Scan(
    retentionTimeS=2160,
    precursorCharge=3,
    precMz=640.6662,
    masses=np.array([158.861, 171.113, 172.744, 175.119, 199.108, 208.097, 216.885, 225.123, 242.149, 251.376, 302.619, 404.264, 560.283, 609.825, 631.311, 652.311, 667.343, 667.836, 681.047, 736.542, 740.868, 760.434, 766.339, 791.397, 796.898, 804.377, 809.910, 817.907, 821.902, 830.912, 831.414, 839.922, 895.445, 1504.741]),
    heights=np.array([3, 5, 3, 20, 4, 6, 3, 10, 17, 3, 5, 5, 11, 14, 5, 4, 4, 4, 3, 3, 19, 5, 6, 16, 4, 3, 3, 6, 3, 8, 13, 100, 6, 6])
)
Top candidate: LQPTFDEITDRAETKR (confident, 99%)
Modifications: none
Elemental formula: C82H134N24O29
Bonds covered: 8 of 15
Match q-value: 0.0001
Taxon: Aspergillus brasiliensis
Stretches of unproven order: L1-Q2, E7-D10, R11-E13, T14-K15
Labelled peaks:
m/z 839.922: y14^2
m/z 175.119: y1
m/z 740.868: y12^2
m/z 242.149: b2
m/z 791.397: y13^2
m/z 609.825: y10^2
m/z 831.414: y14-NH3^2
m/z 560.283: y14^3
m/z 225.123: b2-NH3
m/z 830.912: y14-H2O^2
m/z 895.445: y15-NH3^2
m/z 171.113: internal-PT-CO
m/z 760.434: y6
m/z 404.264: y3
m/z 667.343: y11^2
m/z 199.108: internal-PT

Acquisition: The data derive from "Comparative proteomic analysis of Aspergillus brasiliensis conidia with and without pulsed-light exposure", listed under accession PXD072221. Sample from Aspergillus brasiliensis CBS 101740. Digested with trypsin. Acquired on Q Exactive HF.